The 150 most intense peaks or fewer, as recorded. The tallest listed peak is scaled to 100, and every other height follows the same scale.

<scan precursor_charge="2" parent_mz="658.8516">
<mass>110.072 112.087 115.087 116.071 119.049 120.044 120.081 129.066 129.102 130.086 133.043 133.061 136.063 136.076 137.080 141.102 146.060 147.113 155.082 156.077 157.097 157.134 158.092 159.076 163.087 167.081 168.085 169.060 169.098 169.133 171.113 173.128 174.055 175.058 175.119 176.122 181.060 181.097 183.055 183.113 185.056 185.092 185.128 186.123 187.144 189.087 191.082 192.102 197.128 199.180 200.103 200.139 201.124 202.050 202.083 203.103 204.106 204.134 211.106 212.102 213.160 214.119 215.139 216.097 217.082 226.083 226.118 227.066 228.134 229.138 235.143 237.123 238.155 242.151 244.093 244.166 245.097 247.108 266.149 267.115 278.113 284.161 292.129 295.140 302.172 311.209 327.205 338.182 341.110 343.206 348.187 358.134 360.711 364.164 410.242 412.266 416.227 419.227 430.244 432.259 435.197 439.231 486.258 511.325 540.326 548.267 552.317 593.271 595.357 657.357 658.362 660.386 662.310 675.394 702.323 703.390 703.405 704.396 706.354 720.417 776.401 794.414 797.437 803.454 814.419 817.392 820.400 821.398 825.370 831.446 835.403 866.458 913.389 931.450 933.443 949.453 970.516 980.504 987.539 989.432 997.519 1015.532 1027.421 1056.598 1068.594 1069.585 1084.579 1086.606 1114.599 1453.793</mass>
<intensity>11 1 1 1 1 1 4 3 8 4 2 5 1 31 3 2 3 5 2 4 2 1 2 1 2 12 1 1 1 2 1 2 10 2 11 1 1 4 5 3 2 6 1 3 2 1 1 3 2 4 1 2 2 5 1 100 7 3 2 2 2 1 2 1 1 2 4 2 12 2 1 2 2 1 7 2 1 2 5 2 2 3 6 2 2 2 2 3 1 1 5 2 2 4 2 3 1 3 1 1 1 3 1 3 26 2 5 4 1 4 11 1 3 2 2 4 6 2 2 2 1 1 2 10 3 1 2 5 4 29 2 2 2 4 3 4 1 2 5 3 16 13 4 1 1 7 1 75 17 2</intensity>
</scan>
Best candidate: RLAAQYQPSVPS (prob. 0.99)
Mods: none; Elemental formula: C58H93N17O18; Precursor mass error: +0.2 ppm; Cleavages seen: 6 of 11; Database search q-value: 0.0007; Neutral mass: 1315.689 Da
Peak annotations: 203.10 y2, 1086.61 a10, 136.08 imm Y, 831.45 b7, 540.33 b5, 1114.60 b10, 997.52 b9-H2O, 1015.53 b9, 803.45 a7, 204.11 y2 13C, 185.09 y2-H2O, 987.54 a9, 703.39 b6, 814.42 b7-NH3, 137.08 imm Y 13C, 412.27 b4, 284.16 y3-H2O, 675.39 a6, 704.40 b6 13C, 302.17 y3, 486.26 y5, 416.23 b7 2+, 112.09 imm R-NH3

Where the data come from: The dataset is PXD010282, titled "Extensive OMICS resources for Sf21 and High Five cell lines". The study's record names Spodoptera frugiperda and Trichoplusia ni. Sample details: strain: Sf21; material: cells; extract: tryptic peptides, high pH reversed-phase prefractionated; method: MaxQuant Andromeda peak list, HCD FTMS. Peptides were generated by digestion with trypsin. The peak lists were processed by MaxQuant, which moves fragments of known charge to their 1+ m/z.